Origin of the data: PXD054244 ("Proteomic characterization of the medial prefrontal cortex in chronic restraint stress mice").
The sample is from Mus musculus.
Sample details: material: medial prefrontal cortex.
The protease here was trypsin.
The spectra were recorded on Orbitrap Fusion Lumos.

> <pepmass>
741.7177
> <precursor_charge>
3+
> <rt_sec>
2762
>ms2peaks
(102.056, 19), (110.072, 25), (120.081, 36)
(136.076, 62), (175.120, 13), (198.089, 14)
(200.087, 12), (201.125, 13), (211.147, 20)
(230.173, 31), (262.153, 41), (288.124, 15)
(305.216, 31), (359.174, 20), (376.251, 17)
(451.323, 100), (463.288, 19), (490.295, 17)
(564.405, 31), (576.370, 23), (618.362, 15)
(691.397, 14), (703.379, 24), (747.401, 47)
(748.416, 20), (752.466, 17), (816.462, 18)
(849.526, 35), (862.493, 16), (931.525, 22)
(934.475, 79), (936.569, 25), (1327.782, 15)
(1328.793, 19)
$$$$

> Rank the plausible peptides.
[+304.2071]-NAQELAC[+57.0215]GVC[+57.0215]LLNVDSR
Confidence: secure

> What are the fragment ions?
b4 at 747.401, y2 at 262.153, intact tag at 305.216, y6 at 703.379, b6 at 931.525, y3-18 at 359.174, imm. E at 102.056, y7 at 816.462, b2 at 490.295, b3 at 618.362, y1 at 175.120

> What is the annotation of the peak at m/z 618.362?
The signal at m/z 618.362 is annotated b3: the first 3 residues (NAQ), charge 1+.